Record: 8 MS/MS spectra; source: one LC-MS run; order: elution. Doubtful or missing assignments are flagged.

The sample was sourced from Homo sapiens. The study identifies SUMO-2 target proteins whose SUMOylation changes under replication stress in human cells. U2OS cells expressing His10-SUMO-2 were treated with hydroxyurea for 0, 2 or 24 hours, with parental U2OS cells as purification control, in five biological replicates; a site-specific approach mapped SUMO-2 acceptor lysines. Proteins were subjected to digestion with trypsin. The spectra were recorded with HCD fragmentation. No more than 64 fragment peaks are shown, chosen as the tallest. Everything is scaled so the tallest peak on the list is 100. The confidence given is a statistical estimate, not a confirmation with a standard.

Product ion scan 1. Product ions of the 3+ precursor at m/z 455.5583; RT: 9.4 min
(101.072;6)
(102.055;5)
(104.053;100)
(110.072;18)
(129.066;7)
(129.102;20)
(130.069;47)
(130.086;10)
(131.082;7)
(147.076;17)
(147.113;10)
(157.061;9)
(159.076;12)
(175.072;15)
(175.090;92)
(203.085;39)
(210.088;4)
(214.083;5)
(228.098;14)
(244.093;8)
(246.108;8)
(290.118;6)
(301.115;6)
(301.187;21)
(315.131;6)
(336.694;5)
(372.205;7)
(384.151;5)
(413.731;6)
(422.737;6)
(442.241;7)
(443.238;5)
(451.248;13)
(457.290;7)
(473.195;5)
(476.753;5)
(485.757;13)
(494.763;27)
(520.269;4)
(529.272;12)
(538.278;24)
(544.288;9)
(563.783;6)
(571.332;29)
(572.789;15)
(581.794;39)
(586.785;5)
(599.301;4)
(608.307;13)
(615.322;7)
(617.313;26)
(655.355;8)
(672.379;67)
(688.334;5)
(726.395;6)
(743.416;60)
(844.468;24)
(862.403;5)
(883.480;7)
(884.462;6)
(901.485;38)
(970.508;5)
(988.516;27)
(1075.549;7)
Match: MASSSGTATNRPGK
Probability correct: 0.99
Elemental formula: C53H93N19O21S; Calculated monoisotopic mass: 1363.6514 Da
Matched peaks: [(104.053, "immonium M"), (129.102, "y1-H2O"), (130.086, "y1-NH3"), (131.082, "internal-AS-CO"), (147.076, "internal-SS-CO"), (147.113, "y1"), (157.061, "internal-SS-H2O"), (159.076, "internal-AS"), (175.072, "internal-SS"), (175.090, "a2"), (203.085, "b2"), (228.098, "internal-ASS-H2O"), (246.108, "internal-ASS"), (290.118, "b3"), (301.187, "y3"), (336.694, "y6²⁺"), (413.731, "y8-H2O²⁺"), (422.737, "y8²⁺"), (442.241, "y9-H2O²⁺"), (443.238, "internal-ATNR"), (451.248, "y9²⁺"), (457.290, "y4"), (485.757, "y10-H2O²⁺"), (494.763, "y10²⁺"), (529.272, "y11-H2O²⁺"), (538.278, "y11²⁺"), (571.332, "y5"), (572.789, "y12-H2O²⁺"), (581.794, "y12²⁺"), (608.307, "y13-H2O²⁺"), (617.313, "y13²⁺"), (655.355, "y6-NH3"), (672.379, "y6"), (726.395, "y7-NH3"), (743.416, "y7"), (844.468, "y8"), (883.480, "y9-H2O"), (884.462, "y9-NH3"), (901.485, "y9"), (970.508, "y10-H2O"), (988.516, "y10"), (1075.549, "y11")]

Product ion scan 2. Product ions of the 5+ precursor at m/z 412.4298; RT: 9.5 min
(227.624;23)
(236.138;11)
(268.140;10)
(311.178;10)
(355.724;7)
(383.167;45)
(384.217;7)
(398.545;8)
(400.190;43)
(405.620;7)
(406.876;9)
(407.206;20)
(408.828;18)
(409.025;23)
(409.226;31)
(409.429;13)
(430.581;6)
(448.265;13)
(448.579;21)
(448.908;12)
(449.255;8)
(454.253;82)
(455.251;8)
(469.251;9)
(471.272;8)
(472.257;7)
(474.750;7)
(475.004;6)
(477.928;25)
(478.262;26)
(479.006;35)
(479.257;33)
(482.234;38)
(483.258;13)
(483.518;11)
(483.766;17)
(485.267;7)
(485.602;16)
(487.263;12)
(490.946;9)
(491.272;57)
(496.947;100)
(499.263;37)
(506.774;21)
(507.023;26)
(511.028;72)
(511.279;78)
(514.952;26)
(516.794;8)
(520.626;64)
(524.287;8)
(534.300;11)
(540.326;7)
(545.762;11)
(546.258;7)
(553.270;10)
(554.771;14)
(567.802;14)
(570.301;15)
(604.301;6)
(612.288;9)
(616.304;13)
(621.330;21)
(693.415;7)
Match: QRDVAQARTHANPRGRPK
Probability correct: 0.90
Elemental formula: C84H144N36O25; Calculated monoisotopic mass: 2057.1103 Da
Matched peaks: [(268.140, "b2-NH3"), (355.724, "y6²⁺"), (383.167, "b3-NH3"), (400.190, "b3"), (408.828, "precursor-H2O⁵⁺"), (409.025, "precursor-NH3⁵⁺"), (409.226, "precursor-NH3⁵⁺ iso1"), (409.429, "precursor-NH3⁵⁺ iso2"), (430.581, "y11³⁺"), (448.265, "y8²⁺"), (482.234, "b4-NH3"), (496.947, "y13³⁺"), (499.263, "b4"), (516.794, "y9²⁺"), (520.626, "y14³⁺"), (553.270, "b5-NH3"), (570.301, "b5"), (693.415, "y6-NH3")]

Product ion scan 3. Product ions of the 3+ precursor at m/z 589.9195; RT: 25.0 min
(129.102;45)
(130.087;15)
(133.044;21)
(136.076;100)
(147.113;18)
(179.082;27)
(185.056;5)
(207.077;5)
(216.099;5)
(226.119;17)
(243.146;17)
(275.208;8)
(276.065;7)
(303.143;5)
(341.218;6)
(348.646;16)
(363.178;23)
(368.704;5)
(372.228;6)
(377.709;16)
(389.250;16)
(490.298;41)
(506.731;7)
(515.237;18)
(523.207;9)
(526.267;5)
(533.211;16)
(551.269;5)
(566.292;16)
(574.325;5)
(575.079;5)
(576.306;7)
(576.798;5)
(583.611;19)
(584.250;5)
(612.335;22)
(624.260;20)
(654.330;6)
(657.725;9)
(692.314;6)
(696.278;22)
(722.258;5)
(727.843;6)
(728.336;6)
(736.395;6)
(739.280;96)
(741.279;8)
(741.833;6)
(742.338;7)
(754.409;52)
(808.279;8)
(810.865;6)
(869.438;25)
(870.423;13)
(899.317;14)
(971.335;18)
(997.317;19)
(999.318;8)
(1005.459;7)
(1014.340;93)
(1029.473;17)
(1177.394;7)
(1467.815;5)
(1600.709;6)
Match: (carb)-YRC(cam)TDC(cam)DYTTNKK
Probability correct: 0.99
Elemental formula: C71H110N22O27S2; Calculated monoisotopic mass: 1766.7352 Da
Matched peaks: [(129.102, "y1-H2O"), (130.087, "y1-NH3"), (133.044, "immonium C(cam)"), (136.076, "immonium Y"), (147.113, "y1"), (179.082, "a1"), (207.077, "b1"), (216.099, "internal-TN"), (243.146, "internal-NK"), (275.208, "y2"), (276.065, "internal-DC(cam)"), (363.178, "b2"), (368.704, "y6-H2O²⁺"), (372.228, "y3-NH3"), (377.709, "y6²⁺"), (389.250, "y3"), (490.298, "y4"), (506.731, "y8-NH3²⁺"), (515.237, "y8²⁺"), (523.207, "b3"), (533.211, "internal-RC(cam)TD"), (574.325, "y5-NH3"), (584.250, "precursor-NH3³⁺"), (624.260, "b4"), (722.258, "b5-NH3"), (736.395, "y6-H2O"), (739.280, "b5"), (754.409, "y6"), (869.438, "y7"), (899.317, "b6"), (997.317, "b7-NH3"), (1014.340, "b7"), (1029.473, "y8"), (1177.394, "b8")]

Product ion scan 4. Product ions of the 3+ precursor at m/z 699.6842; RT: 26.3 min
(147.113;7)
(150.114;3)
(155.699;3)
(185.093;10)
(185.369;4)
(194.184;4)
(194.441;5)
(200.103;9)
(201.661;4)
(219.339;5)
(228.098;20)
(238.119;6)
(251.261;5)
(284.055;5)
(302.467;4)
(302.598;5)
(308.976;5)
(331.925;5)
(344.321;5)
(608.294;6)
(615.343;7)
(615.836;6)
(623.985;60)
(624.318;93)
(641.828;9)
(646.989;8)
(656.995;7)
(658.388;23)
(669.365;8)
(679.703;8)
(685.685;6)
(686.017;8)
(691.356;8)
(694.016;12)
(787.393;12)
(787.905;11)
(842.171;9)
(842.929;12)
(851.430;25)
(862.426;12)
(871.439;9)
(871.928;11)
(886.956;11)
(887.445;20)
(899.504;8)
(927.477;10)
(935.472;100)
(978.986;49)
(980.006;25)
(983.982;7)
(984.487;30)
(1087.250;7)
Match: (carb)-PSPAQQTDRSSPVRPSSEK
Probability correct: 0.90
Elemental formula: C85H141N29O33; Calculated monoisotopic mass: 2096.0247 Da
Matched peaks: [(147.113, "y1"), (200.103, "a2"), (228.098, "b2"), (615.343, "y11²⁺"), (623.985, "y17³⁺"), (624.318, "y17³⁺ iso1"), (694.016, "precursor-NH3³⁺"), (787.393, "y14²⁺"), (842.929, "y15-NH3²⁺"), (851.430, "y15²⁺"), (886.956, "y16²⁺"), (899.504, "y8"), (935.472, "y17²⁺"), (978.986, "y18²⁺")]

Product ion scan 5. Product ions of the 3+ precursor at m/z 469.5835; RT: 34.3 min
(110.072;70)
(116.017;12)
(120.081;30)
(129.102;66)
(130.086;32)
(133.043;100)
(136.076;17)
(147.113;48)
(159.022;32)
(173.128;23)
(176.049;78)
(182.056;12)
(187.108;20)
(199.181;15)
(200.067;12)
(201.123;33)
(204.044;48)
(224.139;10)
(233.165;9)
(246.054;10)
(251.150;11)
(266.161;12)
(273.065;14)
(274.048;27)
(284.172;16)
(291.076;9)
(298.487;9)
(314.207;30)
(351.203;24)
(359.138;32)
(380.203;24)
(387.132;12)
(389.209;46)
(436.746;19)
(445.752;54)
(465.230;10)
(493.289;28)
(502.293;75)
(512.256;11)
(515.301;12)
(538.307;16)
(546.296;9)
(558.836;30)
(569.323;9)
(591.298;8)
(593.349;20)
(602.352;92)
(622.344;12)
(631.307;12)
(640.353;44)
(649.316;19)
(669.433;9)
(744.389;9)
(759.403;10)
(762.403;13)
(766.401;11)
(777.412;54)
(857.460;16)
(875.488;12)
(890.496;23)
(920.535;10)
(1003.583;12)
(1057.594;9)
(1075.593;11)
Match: (carb)-C(cam)SLLLHAREHK
Probability correct: 0.99
Elemental formula: C59H99N21O17S; Calculated monoisotopic mass: 1405.7249 Da
Matched peaks: [(110.072, "immonium H"), (129.102, "y1-H2O"), (130.086, "y1-NH3"), (133.043, "immonium C(cam)"), (147.113, "y1"), (173.128, "internal-SL-CO"), (176.049, "a1"), (201.123, "internal-SL"), (204.044, "b1"), (251.150, "internal-LH"), (266.161, "y2-H2O"), (273.065, "b2-H2O"), (284.172, "y2"), (291.076, "b2"), (314.207, "internal-SLL"), (380.203, "y6-H2O²⁺"), (389.209, "y6²⁺"), (436.746, "y7-H2O²⁺"), (445.752, "y7²⁺"), (493.289, "y8-H2O²⁺"), (502.293, "y8²⁺"), (558.836, "y9²⁺"), (593.349, "y10-H2O²⁺"), (602.352, "y10²⁺"), (622.344, "y5-H2O"), (640.353, "y5"), (759.403, "y6-H2O"), (777.412, "y6"), (890.496, "y7"), (1003.583, "y8")]

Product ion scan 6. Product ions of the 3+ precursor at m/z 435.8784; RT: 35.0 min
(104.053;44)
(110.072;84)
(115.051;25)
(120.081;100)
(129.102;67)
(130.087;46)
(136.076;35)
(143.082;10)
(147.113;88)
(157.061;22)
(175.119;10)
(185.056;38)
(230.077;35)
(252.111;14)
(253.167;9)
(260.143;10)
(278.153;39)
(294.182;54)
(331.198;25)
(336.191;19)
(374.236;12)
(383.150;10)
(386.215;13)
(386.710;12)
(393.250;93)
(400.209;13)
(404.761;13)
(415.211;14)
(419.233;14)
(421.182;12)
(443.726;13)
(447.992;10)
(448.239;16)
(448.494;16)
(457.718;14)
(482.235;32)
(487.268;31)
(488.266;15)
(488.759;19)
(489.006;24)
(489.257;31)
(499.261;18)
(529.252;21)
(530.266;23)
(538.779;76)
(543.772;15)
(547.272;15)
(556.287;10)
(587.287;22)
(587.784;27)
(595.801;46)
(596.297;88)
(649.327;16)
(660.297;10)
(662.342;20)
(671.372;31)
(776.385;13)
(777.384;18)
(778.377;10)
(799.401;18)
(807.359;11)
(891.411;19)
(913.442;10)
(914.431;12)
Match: NN(deam)IRFMNHMK
Probability correct: 0.50
Other possibilities: N(deam)NIRFMNHMK (prob. 0.45)
Too few site-determining ions to place the modification firmly.
Matched peaks (best match): [(104.053, "immonium M"), (110.072, "immonium H"), (120.081, "immonium F"), (129.102, "y1-H2O"), (130.087, "y1-NH3"), (147.113, "y1"), (230.077, "b2"), (252.111, "internal-NH"), (260.143, "y2-H2O"), (278.153, "y2"), (383.150, "internal-MNH"), (415.211, "y3"), (482.235, "y7²⁺"), (499.261, "b4"), (529.252, "y4"), (530.266, "y8-NH3²⁺"), (538.779, "y8²⁺"), (587.784, "y9-NH3²⁺"), (596.297, "y9²⁺"), (660.297, "y5"), (807.359, "y6"), (891.411, "b7")]

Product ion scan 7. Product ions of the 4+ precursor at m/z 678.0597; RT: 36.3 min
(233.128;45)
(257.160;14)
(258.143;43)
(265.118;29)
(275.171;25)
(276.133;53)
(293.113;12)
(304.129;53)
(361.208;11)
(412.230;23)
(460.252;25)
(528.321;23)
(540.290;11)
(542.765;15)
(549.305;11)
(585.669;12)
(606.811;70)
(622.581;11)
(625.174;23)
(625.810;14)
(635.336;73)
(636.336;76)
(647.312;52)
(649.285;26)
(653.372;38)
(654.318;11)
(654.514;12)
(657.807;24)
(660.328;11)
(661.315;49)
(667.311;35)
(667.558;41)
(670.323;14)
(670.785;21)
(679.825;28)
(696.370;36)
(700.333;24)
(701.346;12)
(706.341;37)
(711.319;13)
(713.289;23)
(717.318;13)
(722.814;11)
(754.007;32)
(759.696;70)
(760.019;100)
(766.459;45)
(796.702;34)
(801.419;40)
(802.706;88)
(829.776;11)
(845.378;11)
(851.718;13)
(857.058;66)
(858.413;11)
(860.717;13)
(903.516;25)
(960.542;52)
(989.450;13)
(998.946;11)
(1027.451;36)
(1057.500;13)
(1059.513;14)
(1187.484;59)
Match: (carb)-PYEC(cam)GEC(cam)GRAFNQHGHLIQHQK
Probability correct: 0.99
Elemental formula: C114H169N39O35S2; Calculated monoisotopic mass: 2708.2085 Da
Matched peaks: [(257.160, "y2-H2O"), (258.143, "y2-NH3"), (275.171, "y2"), (276.133, "a2"), (304.129, "b2"), (412.230, "y3"), (540.290, "y4"), (549.305, "y9²⁺"), (636.336, "y5-NH3"), (653.372, "y5"), (706.341, "y18³⁺"), (759.696, "y19³⁺"), (766.459, "y6"), (802.706, "y20³⁺"), (857.058, "y21³⁺"), (903.516, "y7"), (960.542, "y8")]

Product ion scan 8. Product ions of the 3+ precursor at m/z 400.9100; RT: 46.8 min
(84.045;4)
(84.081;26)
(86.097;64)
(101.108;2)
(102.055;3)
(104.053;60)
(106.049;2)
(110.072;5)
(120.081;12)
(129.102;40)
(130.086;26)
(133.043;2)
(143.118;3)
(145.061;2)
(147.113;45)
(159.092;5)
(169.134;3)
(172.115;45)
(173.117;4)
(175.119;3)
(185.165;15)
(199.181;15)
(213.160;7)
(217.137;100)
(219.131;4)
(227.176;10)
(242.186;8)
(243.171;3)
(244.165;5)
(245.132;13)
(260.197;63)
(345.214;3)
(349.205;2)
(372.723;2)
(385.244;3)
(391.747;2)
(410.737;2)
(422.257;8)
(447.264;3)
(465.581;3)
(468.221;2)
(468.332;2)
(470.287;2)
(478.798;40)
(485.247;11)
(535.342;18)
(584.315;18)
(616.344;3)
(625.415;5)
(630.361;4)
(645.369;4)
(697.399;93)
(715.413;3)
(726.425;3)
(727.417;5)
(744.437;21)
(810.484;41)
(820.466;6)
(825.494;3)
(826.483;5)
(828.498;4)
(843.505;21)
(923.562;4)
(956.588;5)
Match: MILVVRNDLK
Probability correct: 0.99
Elemental formula: C53H97N15O14S; Calculated monoisotopic mass: 1199.7060 Da
Matched peaks: [(84.081, "immonium K-NH3"), (86.097, "immonium L/I"), (101.108, "immonium K"), (104.053, "immonium M"), (129.102, "y1-H2O"), (130.086, "y1-NH3"), (147.113, "y1"), (185.165, "internal-LV-CO"), (199.181, "internal-IL-CO"), (213.160, "internal-LV"), (217.137, "a2"), (227.176, "internal-IL"), (242.186, "y2-H2O"), (243.171, "y2-NH3"), (245.132, "b2"), (260.197, "y2"), (372.723, "y6²⁺"), (422.257, "y7²⁺"), (468.332, "internal-LVVR"), (470.287, "y8-NH3²⁺"), (478.798, "y8²⁺"), (485.247, "internal-VRND"), (535.342, "y9²⁺"), (645.369, "y5"), (726.425, "y6-H2O"), (727.417, "y6-NH3"), (744.437, "y6"), (825.494, "y7-H2O"), (843.505, "y7"), (956.588, "y8")]